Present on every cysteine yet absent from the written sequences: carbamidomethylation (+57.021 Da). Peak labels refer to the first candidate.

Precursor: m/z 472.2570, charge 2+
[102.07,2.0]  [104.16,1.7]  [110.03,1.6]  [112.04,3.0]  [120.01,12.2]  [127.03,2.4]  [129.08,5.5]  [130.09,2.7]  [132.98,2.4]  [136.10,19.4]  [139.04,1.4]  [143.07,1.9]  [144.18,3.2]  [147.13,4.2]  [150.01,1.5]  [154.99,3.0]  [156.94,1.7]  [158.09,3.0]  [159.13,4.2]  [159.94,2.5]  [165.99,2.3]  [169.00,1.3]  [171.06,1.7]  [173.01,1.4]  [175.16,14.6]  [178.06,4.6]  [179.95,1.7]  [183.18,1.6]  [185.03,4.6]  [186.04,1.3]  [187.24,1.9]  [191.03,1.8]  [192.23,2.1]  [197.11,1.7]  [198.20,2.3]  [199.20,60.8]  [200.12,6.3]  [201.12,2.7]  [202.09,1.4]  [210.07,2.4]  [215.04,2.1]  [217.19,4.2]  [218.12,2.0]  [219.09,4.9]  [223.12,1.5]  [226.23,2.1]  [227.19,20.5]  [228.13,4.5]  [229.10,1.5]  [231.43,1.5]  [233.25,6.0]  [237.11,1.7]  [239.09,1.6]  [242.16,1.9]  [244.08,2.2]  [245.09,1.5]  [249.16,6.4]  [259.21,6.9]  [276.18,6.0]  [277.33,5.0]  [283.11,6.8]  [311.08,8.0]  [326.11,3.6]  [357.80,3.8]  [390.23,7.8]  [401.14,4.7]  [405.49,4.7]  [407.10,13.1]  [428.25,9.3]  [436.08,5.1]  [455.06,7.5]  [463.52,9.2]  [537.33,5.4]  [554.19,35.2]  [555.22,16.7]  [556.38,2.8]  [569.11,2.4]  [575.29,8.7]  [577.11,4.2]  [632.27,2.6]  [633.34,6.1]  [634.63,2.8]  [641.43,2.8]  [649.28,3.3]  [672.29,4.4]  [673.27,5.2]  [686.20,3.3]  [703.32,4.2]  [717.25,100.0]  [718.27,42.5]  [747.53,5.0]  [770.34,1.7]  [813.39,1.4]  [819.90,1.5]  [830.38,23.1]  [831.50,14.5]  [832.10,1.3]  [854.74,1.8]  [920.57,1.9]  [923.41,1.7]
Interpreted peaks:
  175.16 y1
  276.18 y2
  407.10 y3
  554.19 y4
  717.25 y5
  830.38 y6
  227.19 b2
  390.23 b3
  537.33 b4
  158.09 y1-17
  259.21 y2-17
  199.20 a2
  463.52 parent-18^2+
  120.01 imm F
  136.10 imm Y
  555.22 y4 isotope
  718.27 y5 isotope
  831.50 y6 isotope
Best candidate: ILYFMTR
Confidence: very strong
Intensity explained: 61%
Bond coverage: 6 of 6
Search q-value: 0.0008
Protein: Lysine-specific histone demethylase 2 (KDM1B, Q8NB78)
Location: 352-358
Taxon: Homo sapiens
Residues whose order the peaks leave open: none

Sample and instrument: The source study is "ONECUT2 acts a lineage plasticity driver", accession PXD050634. Origin (species): Homo sapiens. Sample details: treatment: Myc-Trap pull-down (bait ONECUT2-myc); extract: Myc-Trap immunoprecipitate, in-gel tryptic digest. Protease: trypsin. Tandem mass spectra were obtained on Orbitrap Fusion Lumos. Expect fragment mass errors of up to 0.5 m/z.